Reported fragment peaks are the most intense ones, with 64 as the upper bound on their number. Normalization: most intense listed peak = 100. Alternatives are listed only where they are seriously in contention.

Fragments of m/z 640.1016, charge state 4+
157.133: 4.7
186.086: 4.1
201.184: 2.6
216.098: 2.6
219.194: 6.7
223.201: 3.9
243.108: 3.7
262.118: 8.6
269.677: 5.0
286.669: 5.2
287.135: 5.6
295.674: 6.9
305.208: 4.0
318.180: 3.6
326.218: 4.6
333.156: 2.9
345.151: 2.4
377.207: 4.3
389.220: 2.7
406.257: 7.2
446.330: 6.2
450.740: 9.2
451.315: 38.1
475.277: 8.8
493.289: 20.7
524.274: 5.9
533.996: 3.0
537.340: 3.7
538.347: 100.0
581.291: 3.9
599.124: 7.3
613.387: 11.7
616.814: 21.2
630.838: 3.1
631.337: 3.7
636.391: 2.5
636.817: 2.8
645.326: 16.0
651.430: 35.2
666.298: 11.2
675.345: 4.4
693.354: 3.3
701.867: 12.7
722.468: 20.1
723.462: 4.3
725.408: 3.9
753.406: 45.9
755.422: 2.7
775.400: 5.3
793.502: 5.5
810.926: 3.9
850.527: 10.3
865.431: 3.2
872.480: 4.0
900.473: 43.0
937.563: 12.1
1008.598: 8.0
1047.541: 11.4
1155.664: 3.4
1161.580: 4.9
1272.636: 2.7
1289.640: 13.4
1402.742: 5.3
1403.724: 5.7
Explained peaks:
451.32 → y1
538.35 → y2
269.68 → y2^2
651.43 → y3
326.22 → y3^2
722.47 → y4
793.50 → y5
850.53 → y6
937.56 → y7
1008.60 → y8
1155.66 → y9
406.26 → b1
493.29 → b2
753.41 → b4
900.47 → b5
1047.54 → b6
1161.58 → b7
1289.64 → b9
475.28 → b2-18
725.41 → a4
872.48 → a5
186.09 → NA internal
216.10 → ASG internal
243.11 → NAG internal
262.12 → FN internal
287.14 → ASGA internal
318.18 → GLF internal
333.16 → FNA internal
Plausible peptides: {"(+304.21)-TSPYFFNAGLFASGAALSK(+304.21)": 0.99}
Modifications: an iTRAQ 8-plex tag on the N-terminus and an iTRAQ 8-plex tag on K19
Chemical formula: C106[13C]14H181N27[15N]2O32
Precursor error: -2.5 ppm
Share of listed intensity explained: 68%
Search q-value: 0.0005
Order not shown by the fragments: P3-Y4, A8-G9

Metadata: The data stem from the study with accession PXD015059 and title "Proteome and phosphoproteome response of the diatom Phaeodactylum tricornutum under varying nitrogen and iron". The sample is from Phaeodactylum tricornutum. The sample: material: cells. Cleavage enzyme: trypsin. Run on LTQ Orbitrap Velos.